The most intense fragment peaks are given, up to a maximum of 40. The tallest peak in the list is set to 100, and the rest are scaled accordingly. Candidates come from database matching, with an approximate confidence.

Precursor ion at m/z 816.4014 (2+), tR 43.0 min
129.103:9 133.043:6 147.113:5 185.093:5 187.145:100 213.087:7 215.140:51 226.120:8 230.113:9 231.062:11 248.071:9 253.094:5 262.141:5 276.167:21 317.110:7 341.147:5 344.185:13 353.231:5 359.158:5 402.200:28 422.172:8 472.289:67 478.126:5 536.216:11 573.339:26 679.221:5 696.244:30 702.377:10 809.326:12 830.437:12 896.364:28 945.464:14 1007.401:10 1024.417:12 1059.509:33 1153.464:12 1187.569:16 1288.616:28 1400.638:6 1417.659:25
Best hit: TIETQNDQETPVRT, secure
Formula: C66H110N20O28; Monoisotopic mass: 1630.7798 Da; Backbone bonds with an ion: 10 of 13; From protein: Neuroglian (NEMVEDRAFT_v1g240518, A7RT95); Organism: Nematostella vectensis; Residues whose order the peaks leave open: T1-I2, P11-V12, R13-T14
Ion assignments: a_2 at 187.145; b_2 at 215.140; int. TQ at 230.113; y_2 at 276.167; int. ETQ-H2O at 341.147; b_3 at 344.185; int. PVR at 353.231; int. ETQ at 359.158; y_4 at 472.289; y_5 at 573.339; y_6 at 702.377; y_7 at 830.437; y_8 at 945.464; y_9 at 1059.509; y_10 at 1187.569; y_11 at 1288.616; y_12-NH3 at 1400.638; y_12 at 1417.659

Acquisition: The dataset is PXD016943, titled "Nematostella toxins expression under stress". Species of origin: Nematostella vectensis. Experimental condition: material: whole polyps (3 females pooled); strain: North Carolina population; treatment: control (20 °C, normal conditions). Enzyme: trypsin. Peptides were fragmented with HCD and the spectra were recorded on Q Exactive.